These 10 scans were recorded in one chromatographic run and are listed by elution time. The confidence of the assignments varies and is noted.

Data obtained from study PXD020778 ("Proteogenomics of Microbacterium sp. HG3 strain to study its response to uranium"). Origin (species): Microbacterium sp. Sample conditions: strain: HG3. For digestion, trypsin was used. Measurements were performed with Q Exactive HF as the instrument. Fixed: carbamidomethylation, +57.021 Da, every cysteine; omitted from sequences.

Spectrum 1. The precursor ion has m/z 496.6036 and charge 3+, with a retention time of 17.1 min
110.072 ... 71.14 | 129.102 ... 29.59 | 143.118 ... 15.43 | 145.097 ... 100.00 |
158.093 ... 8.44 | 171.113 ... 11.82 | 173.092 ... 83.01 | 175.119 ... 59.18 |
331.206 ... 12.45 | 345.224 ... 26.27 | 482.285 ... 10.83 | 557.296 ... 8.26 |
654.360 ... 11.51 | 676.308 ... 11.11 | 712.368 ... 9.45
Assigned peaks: y_1 +R at 175.12; y_3 +GV at 331.21; y_5 +PE at 557.30; y_6 +P at 654.36; b_2 +TA at 173.09; y_1-NH3 at 158.09; a_2 at 145.10; internal-AV-CO at 143.12; internal-AV at 171.11
Call: TAVAATRYPPEGVR
Chance of being right: 90%
Monoisotopic mass: 1486.7892 Da
Precursor error: -0.2 ppm
Measured neutral mass: 1486.789 Da

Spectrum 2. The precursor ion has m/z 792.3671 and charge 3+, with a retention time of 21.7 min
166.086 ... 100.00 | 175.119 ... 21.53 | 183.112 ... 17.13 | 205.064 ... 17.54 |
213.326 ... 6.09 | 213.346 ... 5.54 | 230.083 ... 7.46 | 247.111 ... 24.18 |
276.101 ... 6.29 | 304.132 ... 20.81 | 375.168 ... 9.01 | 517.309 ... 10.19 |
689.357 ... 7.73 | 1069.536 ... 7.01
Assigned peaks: y_1 +R at 175.12; y_4 +VKD at 517.31; y_6 +GD at 689.36; y_10 at 1069.54; b_2 +VM[+15.9949] at 247.11; b_3 +G at 304.13; b_4 +A at 375.17; b_2-CH4SO at 183.11; internal-M[+15.9949]GA at 276.10
Call: VM[+15.9949]GAADDAGSSLSGAGSHVGDVKDR
Chance of being right: 90%
Monoisotopic mass: 2374.0819 Da
Precursor error: -1.0 ppm
Measured neutral mass: 2374.079 Da

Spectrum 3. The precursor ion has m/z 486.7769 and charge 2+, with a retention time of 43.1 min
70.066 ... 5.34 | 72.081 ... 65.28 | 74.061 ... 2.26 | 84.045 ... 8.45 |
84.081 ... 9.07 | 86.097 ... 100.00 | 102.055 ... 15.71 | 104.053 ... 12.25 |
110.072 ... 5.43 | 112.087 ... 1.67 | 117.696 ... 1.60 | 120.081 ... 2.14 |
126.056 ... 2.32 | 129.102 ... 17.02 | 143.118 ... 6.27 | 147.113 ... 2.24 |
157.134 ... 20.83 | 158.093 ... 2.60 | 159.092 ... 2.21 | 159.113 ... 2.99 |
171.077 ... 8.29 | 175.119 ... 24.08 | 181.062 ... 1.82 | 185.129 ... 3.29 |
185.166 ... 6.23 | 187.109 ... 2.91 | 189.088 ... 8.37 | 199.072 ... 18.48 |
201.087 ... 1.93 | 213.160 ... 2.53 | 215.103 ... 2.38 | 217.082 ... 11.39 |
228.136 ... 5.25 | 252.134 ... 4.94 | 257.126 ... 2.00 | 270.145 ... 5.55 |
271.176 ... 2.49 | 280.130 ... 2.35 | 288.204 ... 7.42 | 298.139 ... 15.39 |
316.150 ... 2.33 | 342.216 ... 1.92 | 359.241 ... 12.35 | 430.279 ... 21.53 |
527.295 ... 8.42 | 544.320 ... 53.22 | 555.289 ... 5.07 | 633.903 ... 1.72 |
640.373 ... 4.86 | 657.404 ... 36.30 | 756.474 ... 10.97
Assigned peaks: y_1 +R at 175.12; y_2 +L at 288.20; y_3 +A at 359.24; y_4 +A at 430.28; y_5 +N at 544.32; y_6 +L at 657.40; y_7 +V at 756.47; b_2 +ES at 217.08; b_3 +V at 316.15; y_1-NH3 at 158.09; y_2-NH3 at 271.18; y_3-NH3 at 342.22; y_5-NH3 at 527.30; y_6-NH3 at 640.37; b_2-H2O at 199.07; b_3-H2O at 298.14; a_1 at 102.06; a_2 at 189.09; internal-AL-CO at 157.13; internal-SV-CO at 159.11; internal-AL at 185.13; internal-VL-CO at 185.17; internal-SV at 187.11; internal-VL at 213.16; internal-LN at 228.14; internal-NAA at 257.13; immonium V at 72.08; immonium E-H2O at 84.05; immonium L/I at 86.10; immonium R-NH3 at 112.09
Call: ESVLNAALR
Chance of being right: 99%
Monoisotopic mass: 971.5400 Da
Precursor error: -0.8 ppm
Measured neutral mass: 971.539 Da

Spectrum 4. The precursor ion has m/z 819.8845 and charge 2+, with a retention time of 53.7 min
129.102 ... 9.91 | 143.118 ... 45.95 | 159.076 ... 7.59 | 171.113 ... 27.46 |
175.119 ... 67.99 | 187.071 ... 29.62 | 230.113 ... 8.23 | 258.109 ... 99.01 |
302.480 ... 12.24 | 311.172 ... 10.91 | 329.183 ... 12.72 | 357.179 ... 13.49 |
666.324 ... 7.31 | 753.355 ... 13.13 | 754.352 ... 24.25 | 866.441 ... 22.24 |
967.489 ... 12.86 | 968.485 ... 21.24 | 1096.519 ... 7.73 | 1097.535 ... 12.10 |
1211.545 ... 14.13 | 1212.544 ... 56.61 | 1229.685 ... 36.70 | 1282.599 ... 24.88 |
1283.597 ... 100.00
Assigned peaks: y_1 +R at 175.12; y_5 at 666.32; y_6 +S at 753.36; y_7 +L at 866.44; y_8 +T at 967.49; y_9 +E at 1096.52; y_10 +D at 1211.55; y_11 +A at 1282.60; b_2 +AD at 187.07; b_3 +A at 258.11; b_4 +V at 357.18; a_2 at 159.08; a_3 at 230.11; a_4 at 329.18; internal-AV-CO at 143.12; internal-AV at 171.11
Call: ADAVADETLSNVYDR
Chance of being right: 99%
Monoisotopic mass: 1637.7533 Da
Precursor error: +0.7 ppm
Measured neutral mass: 1637.754 Da

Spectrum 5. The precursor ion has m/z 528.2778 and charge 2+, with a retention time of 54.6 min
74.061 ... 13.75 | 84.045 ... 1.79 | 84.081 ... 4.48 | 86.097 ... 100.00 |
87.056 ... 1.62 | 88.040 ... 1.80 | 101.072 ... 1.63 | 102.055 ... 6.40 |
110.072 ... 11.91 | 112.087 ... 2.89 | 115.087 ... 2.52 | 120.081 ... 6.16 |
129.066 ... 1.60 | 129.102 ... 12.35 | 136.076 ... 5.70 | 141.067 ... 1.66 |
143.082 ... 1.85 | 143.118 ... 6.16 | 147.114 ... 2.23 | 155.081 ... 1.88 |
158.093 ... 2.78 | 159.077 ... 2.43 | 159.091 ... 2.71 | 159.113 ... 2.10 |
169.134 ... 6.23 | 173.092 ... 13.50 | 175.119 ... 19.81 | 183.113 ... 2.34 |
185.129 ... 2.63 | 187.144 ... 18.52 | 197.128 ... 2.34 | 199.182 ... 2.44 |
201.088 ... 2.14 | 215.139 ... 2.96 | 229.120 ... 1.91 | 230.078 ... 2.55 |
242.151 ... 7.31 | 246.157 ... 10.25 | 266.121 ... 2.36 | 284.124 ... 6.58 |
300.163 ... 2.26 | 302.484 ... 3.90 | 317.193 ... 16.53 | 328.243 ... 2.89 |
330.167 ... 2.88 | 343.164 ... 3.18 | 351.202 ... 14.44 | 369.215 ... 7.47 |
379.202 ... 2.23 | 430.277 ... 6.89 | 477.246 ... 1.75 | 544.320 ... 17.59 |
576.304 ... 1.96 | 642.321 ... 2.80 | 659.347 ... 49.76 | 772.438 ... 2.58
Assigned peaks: y_1 +R at 175.12; y_2 +A at 246.16; y_3 +A at 317.19; y_4 +L at 430.28; y_5 +N at 544.32; y_6 +D at 659.35; y_7 +I at 772.44; b_3 +[-17.0265]-QAT at 284.12; y_1-NH3 at 158.09; y_6-NH3 at 642.32; b_4-H2O at 379.20; a_1 at 84.05; a_2 at 155.08; internal-AA-CO at 115.09; internal-AA at 143.08; internal-AT at 173.09; internal-LA at 185.13; internal-TI-CO at 187.14; internal-TI-H2O at 197.13; internal-TI at 215.14; internal-ID at 229.12; internal-DN at 230.08; internal-TID at 330.17; internal-IDN at 343.16; immonium T at 74.06; immonium L/I at 86.10; immonium N at 87.06; immonium D at 88.04; immonium Q at 101.07; immonium R-NH3 at 112.09
Call: [-17.0265]-QATIDNLAAR
Chance of being right: 99%
Monoisotopic mass: 1054.5407 Da
Precursor error: +0.3 ppm
Protein: Carbamoyl phosphate synthase small chain (carA, A0A4Y4B5E5)
Measured neutral mass: 1054.541 Da

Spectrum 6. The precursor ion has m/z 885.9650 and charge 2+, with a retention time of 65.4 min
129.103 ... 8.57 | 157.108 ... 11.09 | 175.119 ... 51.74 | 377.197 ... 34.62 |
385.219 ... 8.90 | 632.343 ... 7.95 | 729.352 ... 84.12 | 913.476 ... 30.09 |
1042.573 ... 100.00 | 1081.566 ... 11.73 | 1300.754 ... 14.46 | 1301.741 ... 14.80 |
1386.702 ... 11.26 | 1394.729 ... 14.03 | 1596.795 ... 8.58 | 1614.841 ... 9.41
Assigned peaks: y_1 +R at 175.12; y_3 +AM at 377.20; y_10 at 1042.57; y_14 at 1386.70; b_3 +RVE at 385.22; b_7 at 729.35; b_9 +LA at 913.48; b_11 +PA at 1081.57; b_14 +LAE at 1394.73; b_16 +AM at 1596.80; y_1-H2O at 157.11
Call: RVETAGDLAPALAEAMR
Chance of being right: 90%
Monoisotopic mass: 1769.9094 Da
Precursor error: +3.4 ppm
Measured neutral mass: 1769.915 Da

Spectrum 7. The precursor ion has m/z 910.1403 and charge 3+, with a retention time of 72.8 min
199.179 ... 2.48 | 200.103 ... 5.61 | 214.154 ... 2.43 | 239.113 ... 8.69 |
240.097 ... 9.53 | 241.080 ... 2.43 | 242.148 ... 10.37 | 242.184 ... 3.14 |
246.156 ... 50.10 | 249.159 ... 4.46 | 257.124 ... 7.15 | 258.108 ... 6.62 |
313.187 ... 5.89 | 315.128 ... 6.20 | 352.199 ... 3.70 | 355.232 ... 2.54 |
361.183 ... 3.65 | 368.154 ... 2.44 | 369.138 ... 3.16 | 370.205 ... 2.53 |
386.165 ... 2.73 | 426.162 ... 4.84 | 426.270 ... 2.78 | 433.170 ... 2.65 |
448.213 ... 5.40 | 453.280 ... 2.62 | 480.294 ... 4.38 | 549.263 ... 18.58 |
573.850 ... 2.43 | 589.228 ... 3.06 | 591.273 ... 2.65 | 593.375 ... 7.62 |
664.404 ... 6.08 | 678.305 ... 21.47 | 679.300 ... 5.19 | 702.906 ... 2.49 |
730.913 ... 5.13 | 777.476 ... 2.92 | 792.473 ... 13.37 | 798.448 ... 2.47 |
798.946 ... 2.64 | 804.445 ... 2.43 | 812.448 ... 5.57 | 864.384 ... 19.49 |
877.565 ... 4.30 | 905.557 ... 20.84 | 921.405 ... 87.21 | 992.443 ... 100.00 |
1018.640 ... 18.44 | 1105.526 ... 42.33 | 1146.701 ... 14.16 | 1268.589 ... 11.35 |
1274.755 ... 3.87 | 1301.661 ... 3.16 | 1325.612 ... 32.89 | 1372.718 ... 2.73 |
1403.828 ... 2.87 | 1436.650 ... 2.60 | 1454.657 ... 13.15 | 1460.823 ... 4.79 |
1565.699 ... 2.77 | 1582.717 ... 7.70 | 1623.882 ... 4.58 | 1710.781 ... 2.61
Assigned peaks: y_2 +AR at 246.16; y_3 +D at 361.18; y_4 +S at 448.21; y_5 +T at 549.26; y_6 +E at 678.31; y_7 +W at 864.38; y_8 +G at 921.41; y_9 +A at 992.44; y_10 +I at 1105.53; y_11 +Y at 1268.59; y_12 +G at 1325.61; y_13 +E at 1454.66; y_14 +Q at 1582.72; y_15 +Q at 1710.78; b_2 +LK at 242.18; b_4 +TH at 480.29; b_5 +I at 593.38; b_7 +AQ at 792.47; b_8 +I at 905.56; b_8(2+) at 453.28; b_9 +L at 1018.64; b_10 +Q at 1146.70; b_10(2+) at 573.85; b_11 +Q at 1274.76; b_13 +EG at 1460.82; b_13(2+) at 730.91; b_14 +Y at 1623.88; b_14(2+) at 812.45; y_13-H2O at 1436.65; y_14-NH3 at 1565.70; a_8 at 877.57; internal-AQ at 200.10; internal-QI-CO at 214.15; internal-TH at 239.11; internal-QE-H2O at 240.10; internal-QI at 242.15; internal-QQ at 257.12; internal-QE at 258.11; internal-IAQ at 313.19; internal-QEG at 315.13; internal-THI at 352.20; internal-QIL at 355.23; internal-QQE-H2O at 368.15; internal-LQQ at 370.21; internal-QQE at 386.17; internal-IAQI at 426.27
Call: LKTHIAQILQQEGYIAGWETSDAR
Chance of being right: 99%
Monoisotopic mass: 2727.3980 Da
Precursor error: +0.4 ppm
Protein: Small ribosomal subunit protein uS8 (rpsH, A0A4Y4B6G3)
Measured neutral mass: 2727.399 Da

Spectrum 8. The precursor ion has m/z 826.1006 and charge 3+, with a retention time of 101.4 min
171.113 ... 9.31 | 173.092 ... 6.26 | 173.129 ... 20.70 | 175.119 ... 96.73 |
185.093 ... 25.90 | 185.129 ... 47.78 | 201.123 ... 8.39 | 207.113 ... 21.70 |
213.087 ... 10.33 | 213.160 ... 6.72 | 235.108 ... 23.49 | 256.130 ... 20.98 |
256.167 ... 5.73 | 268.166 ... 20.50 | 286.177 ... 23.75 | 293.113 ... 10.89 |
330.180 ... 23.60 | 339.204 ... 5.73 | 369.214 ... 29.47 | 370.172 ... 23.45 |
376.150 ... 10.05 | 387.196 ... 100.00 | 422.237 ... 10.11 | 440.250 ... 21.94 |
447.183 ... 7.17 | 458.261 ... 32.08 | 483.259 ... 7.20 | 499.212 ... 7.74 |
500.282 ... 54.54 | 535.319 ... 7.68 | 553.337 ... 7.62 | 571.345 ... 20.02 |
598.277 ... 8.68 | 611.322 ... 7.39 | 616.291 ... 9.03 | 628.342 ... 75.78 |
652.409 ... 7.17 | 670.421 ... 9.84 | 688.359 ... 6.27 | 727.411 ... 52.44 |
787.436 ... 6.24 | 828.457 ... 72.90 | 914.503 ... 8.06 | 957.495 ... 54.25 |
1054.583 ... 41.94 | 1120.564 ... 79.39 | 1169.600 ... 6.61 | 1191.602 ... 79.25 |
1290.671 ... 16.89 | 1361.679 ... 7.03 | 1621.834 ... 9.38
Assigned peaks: y_1 +R at 175.12; y_3 +PD at 387.20; y_4 +L at 500.28; y_5 +Q at 628.34; y_6 +V at 727.41; y_7 +T at 828.46; y_8 +E at 957.50; y_9 +Y at 1120.56; y_10 +A at 1191.60; y_11 +V at 1290.67; b_2 +AL at 185.13; b_3 +T at 286.18; b_5 +TA at 458.26; b_6 +L at 571.35; b_7 +V at 670.42; y_3-NH3 at 370.17; y_4-NH3 at 483.26; b_3-H2O at 268.17; b_4-H2O at 369.21; b_5-H2O at 440.25; b_6-H2O at 553.34; b_7-H2O at 652.41; internal-AV at 171.11; internal-TA at 173.09; internal-TV-CO at 173.13; internal-PD-CO at 185.09; internal-TV at 201.12; internal-AY-CO at 207.11; internal-PD at 213.09; internal-LV at 213.16; internal-AY at 235.11; internal-YE at 293.11; internal-QLP at 339.20
Call: ALTTALVDAGTTAVAYETVQLPDR
Chance of being right: 99%
Monoisotopic mass: 2475.2857 Da
Precursor error: -2.3 ppm
Measured neutral mass: 2475.280 Da

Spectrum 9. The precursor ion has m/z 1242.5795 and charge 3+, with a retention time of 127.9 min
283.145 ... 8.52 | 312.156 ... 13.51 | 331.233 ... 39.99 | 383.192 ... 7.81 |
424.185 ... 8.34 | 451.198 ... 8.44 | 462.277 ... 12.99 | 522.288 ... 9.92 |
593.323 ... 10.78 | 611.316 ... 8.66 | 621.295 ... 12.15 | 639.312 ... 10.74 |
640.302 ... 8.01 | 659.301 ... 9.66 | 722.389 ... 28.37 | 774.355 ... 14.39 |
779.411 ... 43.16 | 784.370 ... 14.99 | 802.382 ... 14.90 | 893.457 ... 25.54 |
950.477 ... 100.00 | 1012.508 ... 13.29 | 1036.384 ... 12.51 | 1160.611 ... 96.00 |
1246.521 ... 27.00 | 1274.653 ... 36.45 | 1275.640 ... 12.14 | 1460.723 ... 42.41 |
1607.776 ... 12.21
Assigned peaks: y_3 +LAK at 331.23; y_4 +M at 462.28; y_6 +PY at 722.39; y_7 +G at 779.41; y_8 +N at 893.46; y_9 +G at 950.48; y_11 +PI at 1160.61; y_12 +N at 1274.65; y_14 +GE at 1460.72; y_15 +F at 1607.78; b_6 at 639.31; b_7 +Y at 802.38; b_9 +PL at 1012.51; b_6-H2O at 621.30; b_7-H2O at 784.37; a_6 at 611.32; internal-PDV at 312.16; internal-PDVA at 383.19; internal-PLPDV at 522.29; internal-PDVAFE at 659.30
Call: LGYSAFYPLPDVAFEDM[+15.9949]DAFGENPIGNGPYMLAK
Chance of being right: 90%
Monoisotopic mass: 3724.7106 Da
Precursor error: +1.6 ppm
Protein: ABC transporter substrate-binding protein (MLI01_17770, A0A4Y4B843)
Measured neutral mass: 3724.717 Da

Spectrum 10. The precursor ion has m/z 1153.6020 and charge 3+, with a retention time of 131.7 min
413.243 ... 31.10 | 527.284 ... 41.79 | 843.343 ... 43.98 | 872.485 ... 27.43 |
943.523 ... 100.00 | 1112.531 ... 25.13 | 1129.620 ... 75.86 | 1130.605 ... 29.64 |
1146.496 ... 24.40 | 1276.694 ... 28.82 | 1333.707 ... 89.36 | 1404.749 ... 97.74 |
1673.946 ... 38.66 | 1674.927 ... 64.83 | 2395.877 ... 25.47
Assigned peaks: y_7 at 872.49; y_10 +SVA at 1129.62; y_11 +F at 1276.69; y_12 +G at 1333.71; y_13 +A at 1404.75; y_16 +GLV at 1673.95; b_4 at 413.24; b_10 at 943.52
Call: AILDAGVGFVPEDRTEDGLVAGFSVAENLILDR
Chance of being right: 45%
Alternatives: AILDAGVGFVPEDRTEDGIVAGFSVAENLILDR, 45%
These differ only by I and L, which have the same mass.
Measured neutral mass: 3457.784 Da